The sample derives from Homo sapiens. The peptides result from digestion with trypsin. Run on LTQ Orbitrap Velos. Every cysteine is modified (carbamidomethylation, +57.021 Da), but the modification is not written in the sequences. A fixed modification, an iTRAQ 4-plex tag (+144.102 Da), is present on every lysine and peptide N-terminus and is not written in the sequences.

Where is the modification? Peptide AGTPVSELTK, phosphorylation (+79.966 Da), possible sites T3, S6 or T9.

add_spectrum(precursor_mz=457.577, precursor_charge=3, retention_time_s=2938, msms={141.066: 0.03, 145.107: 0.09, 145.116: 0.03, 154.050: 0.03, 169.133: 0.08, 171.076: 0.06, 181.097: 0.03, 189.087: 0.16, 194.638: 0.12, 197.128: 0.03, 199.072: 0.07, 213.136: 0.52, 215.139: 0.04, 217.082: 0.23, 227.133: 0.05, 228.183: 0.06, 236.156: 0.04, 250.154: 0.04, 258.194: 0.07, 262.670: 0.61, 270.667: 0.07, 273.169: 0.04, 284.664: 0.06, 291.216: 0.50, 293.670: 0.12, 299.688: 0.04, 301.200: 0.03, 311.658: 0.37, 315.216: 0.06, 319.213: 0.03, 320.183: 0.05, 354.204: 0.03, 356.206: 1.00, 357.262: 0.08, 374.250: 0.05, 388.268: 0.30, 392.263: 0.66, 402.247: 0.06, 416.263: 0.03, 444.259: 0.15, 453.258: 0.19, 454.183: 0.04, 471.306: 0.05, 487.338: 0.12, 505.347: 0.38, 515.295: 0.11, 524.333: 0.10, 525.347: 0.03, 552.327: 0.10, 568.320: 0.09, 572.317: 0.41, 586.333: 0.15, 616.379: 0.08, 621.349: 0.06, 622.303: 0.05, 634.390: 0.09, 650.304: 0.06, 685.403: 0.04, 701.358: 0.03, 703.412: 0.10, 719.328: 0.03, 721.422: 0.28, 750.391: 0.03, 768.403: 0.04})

It sits on T3: AGT[+79.9663]PVSELTK. It is T3, and not S6, that fits b3 at 454.183, b5 at 650.304 and y5 at 721.422. ion(s): y2 at 392.263, y3 at 505.347 and y5 at 721.422 | fits: T3 | does not fit: T9.

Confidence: 99%
Peaks accounted for: int. PV-28 at 169.133 | int. SE-28 at 189.087 | int. PV at 197.128 | int. SE-18 at 199.072 | int. LT at 215.139 | int. SE at 217.082 | b2 at 273.169 | y1 at 291.216 | b3-98 at 356.206 | y2-18 at 374.250 | y2 at 392.263 | b4-98 at 453.258 | b3 at 454.183 | y3-18 at 487.338 | y3 at 505.347 | b5-98 at 552.327 | y4-18 at 616.379 | y4 at 634.390 | b5 at 650.304 | y5-18 at 703.412 | b6-18 at 719.328 | y5 at 721.422 | b7-98 at 768.403